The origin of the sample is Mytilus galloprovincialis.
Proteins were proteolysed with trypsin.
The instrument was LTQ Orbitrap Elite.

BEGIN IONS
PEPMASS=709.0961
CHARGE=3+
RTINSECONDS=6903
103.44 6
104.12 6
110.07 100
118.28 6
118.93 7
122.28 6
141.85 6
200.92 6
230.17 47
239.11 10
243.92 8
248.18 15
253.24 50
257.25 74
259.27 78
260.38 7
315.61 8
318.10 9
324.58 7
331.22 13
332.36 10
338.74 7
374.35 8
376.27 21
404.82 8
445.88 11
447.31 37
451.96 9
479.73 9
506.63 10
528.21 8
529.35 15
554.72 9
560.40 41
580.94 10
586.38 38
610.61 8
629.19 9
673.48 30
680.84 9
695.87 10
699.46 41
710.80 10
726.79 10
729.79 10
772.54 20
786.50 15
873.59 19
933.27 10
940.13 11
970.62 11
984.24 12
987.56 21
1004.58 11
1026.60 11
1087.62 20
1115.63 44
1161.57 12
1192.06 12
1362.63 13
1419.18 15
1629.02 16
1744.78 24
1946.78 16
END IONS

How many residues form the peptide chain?
It has 17 residues.

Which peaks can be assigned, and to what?
110.07 -> immonium H | 230.17 -> tag ion | 1115.63 -> b10+ | 560.40 -> y3+ | 699.46 -> b5+ | 586.38 -> b4+ | 447.31 -> y2+ | 673.48 -> y4+ | 376.27 -> y1+ | 987.56 -> b9+ | 772.54 -> y5+ | 1087.62 -> a10+ | 873.59 -> y6+ | 529.35 -> b3+ | 786.50 -> b6+ | 331.22 -> b1+

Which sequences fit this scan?
1) (+229.16)-TVVGISSGGQHTVLLAK(+229.16) (99%)

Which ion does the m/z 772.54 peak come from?
The peak at m/z 772.54 comes from y5+, that is, the last 5 residues (VLLAK), charge 1+.

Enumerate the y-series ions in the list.
y1, y2, y3, y4, y5 and y6.

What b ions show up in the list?
b1, b3, b4, b5, b6, b9 and b10.